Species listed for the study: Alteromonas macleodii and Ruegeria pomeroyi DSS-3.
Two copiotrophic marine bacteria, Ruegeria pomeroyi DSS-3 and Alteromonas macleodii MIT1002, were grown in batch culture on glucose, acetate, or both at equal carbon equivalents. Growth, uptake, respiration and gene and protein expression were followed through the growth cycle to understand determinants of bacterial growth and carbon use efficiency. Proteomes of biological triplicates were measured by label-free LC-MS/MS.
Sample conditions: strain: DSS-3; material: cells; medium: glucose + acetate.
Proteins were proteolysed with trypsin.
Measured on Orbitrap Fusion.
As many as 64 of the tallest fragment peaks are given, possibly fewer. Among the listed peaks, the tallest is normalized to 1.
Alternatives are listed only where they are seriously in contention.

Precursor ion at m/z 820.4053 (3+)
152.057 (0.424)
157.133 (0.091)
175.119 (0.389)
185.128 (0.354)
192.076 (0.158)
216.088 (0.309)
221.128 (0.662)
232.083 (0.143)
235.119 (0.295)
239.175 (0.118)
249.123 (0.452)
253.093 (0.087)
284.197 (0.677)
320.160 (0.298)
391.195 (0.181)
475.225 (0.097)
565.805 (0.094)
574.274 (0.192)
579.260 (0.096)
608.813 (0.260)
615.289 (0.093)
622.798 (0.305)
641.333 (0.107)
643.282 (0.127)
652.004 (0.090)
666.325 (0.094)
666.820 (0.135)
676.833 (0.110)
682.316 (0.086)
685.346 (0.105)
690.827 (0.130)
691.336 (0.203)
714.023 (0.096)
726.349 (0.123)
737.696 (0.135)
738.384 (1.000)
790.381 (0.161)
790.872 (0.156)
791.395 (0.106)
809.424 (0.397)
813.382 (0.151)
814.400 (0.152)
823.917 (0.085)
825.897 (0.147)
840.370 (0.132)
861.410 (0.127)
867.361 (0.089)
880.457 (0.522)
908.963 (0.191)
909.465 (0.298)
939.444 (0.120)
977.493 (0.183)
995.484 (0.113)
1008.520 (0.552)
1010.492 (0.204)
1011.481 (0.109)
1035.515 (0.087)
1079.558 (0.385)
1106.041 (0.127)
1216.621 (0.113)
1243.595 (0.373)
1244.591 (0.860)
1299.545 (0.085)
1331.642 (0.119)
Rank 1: TFAADHGLTTIDHAQAAPHLSER [near certain, 99%]
Calculated mass: 2458.1989 Da; Matched intensity: 60%; Bond coverage: 15 of 22; Taxon: Ruegeria pomeroyi; Residues the ladder does not order: T1-F2, G7-L8, T9-I11, H19-E22
Peak labels:
mz,ion
175.119,y1
221.128,a2
235.119,int(PH)
249.123,b2
253.093,int(DH)
320.160,b3
391.195,b4
608.813,y11²⁺
615.289,a6
641.333,y5
643.282,b6
666.325,y12²⁺
690.827,b13²⁺
714.023,y20³⁺
726.349,b14²⁺
737.696,y21³⁺
738.384,y6
790.381,b15²⁺
809.424,y7
813.382,b8
814.400,precursor-H2O³⁺
823.917,y15²⁺
825.897,b16²⁺
861.410,b17²⁺
880.457,y8
908.963,y17²⁺
909.465,y17²⁺ isotope
977.493,y18²⁺
1008.520,y9
1079.558,y10
1106.041,y21²⁺
1216.621,y11
1243.595,b12
1331.642,y12